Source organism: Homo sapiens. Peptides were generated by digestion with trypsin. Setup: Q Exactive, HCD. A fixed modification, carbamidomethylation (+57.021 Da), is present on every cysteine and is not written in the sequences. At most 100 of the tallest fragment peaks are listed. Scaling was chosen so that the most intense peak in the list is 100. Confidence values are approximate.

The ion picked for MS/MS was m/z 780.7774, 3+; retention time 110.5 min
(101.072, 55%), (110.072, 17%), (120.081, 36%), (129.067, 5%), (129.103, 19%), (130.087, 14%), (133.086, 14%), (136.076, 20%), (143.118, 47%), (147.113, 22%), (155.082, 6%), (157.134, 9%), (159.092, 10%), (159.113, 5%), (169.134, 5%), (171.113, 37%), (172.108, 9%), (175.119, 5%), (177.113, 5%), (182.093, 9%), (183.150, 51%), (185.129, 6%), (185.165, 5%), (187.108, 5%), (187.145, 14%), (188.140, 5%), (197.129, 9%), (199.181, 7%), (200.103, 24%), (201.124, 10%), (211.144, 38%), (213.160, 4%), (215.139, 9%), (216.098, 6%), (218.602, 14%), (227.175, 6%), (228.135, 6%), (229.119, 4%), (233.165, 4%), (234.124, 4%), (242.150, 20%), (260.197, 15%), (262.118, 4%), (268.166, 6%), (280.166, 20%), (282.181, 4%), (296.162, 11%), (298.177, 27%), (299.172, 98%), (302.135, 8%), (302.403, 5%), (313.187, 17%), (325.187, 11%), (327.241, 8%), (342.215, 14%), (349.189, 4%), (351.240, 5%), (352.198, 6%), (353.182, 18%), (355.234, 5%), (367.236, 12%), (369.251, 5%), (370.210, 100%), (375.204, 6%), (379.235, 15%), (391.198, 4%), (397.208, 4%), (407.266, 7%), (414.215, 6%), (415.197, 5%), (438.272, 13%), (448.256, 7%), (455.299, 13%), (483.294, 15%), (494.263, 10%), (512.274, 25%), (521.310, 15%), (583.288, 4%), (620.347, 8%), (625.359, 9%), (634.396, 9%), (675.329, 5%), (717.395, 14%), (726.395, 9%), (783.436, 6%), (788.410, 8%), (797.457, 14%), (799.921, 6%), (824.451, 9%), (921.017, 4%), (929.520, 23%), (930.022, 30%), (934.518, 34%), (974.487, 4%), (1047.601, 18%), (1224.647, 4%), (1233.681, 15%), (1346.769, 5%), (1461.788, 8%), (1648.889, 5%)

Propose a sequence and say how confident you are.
{"GLQAIPLSVDLWIHYINFLK": "99%"}

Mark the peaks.
147.11 [y1], 260.20 [y2], 407.27 [y3], 521.31 [y4], 634.40 [y5], 797.46 [y6], 934.52 [y7], 1047.60 [y8], 1233.68 [y9], 1346.77 [y10], 1461.79 [y11], 824.45 [y13^2], 929.52 [y15^2], 171.11 [b2], 299.17 [b3], 370.21 [b4], 483.29 [b5], 129.10 [y1-H2O], 130.09 [y1-NH3], 352.20 [b4-H2O], 353.18 [b4-NH3], 143.12 [a2], 342.22 [a4], 455.30 [a5], 157.13 [internal AI-CO], 159.11 [internal SV-CO], 172.11 [internal QA-CO], 183.15 [internal IP-CO], 185.13 [internal AI], 187.11 [internal SV], 200.10 [internal QA], 201.12 [internal LS], 211.14 [internal IP], 228.14 [internal IN], 229.12 [internal DL], 234.12 [internal NF-CO], 242.15 [internal LQ], 262.12 [internal NF], 280.17 [internal PLS-H2O], 282.18 [internal AIP], 298.18 [internal PLS], 302.14 [internal SVD], 313.19 [internal LQA], 375.20 [internal INF], 391.20 [internal YIN], 414.22 [internal IHY], 415.20 [internal DLW], 512.27 [internal PLSVD], 625.36 [internal PLSVDL], 101.07 [imm(Q)], 110.07 [imm(H)], 120.08 [imm(F)], 136.08 [imm(Y)], 159.09 [imm(W)], 930.02 [y15^2 iso1]

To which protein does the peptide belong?
Pre-mRNA-processing factor 39 (PRPF39, Q86UA1), residues 155 to 174.

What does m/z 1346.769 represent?
mz=1346.769; ion=y10; description=the last 10 residues (LWIHYINFLK), charge 1+

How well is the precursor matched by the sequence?
Theoretical m/z = 780.7753, thus error = +2.6 ppm.

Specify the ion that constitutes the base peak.
Identity of m/z 370.210: b4 - the first 4 residues (GLQA), charge 1+.